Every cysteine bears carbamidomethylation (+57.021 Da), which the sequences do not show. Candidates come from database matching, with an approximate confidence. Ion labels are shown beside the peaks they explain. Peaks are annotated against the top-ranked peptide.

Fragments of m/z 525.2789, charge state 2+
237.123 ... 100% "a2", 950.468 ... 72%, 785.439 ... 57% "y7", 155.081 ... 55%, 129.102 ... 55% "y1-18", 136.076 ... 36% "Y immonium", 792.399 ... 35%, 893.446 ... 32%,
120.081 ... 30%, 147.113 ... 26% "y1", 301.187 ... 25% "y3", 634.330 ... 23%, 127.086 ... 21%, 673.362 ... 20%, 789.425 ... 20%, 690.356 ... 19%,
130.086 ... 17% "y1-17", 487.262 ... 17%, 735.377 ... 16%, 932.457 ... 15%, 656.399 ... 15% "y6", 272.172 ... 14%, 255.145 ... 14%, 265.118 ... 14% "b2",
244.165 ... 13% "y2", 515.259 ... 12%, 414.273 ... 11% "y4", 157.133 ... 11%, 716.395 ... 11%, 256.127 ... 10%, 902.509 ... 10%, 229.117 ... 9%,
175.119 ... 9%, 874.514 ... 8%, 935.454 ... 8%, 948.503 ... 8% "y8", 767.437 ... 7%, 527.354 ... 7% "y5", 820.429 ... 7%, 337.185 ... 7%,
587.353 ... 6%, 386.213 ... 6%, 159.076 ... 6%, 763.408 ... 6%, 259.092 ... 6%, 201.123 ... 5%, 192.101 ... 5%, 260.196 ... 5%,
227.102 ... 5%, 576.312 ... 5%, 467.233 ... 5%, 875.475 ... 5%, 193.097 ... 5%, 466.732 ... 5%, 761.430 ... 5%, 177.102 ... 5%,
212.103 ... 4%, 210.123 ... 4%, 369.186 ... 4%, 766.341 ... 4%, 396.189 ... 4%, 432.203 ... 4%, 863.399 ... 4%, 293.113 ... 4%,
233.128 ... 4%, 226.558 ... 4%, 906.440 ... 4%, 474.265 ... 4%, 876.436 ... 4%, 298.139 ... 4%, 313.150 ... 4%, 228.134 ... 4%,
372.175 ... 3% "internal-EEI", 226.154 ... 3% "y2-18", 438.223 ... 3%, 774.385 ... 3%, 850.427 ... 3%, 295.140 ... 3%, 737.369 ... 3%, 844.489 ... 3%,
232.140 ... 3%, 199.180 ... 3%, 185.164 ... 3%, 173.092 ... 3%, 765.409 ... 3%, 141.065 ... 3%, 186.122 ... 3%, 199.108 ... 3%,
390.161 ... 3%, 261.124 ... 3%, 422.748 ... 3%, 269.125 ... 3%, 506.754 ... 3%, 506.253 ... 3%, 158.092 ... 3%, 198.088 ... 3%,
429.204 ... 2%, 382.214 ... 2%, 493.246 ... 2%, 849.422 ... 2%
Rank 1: TYEEILGPK
Match probability: 99%
Modifications: none
Chemical formula: C48H76N10O16
Calculated monoisotopic mass: 1048.5441 Da
Cleavages seen: 8 of 8
Protein: DUF4340 domain-containing protein (Ferpe_0548, H9UAZ2)
Protein's organism: Fervidobacterium pennivorans
Precursor neutral mass: 1048.543 Da

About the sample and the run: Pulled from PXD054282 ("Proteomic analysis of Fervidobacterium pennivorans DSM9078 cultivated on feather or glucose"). The sample comes from Fervidobacterium pennivorans DSM 9078. Sample details: strain: DSM 9078; genome: CP003260. The proteins had been digested by trypsin. Data were collected on Orbitrap Exploris 480.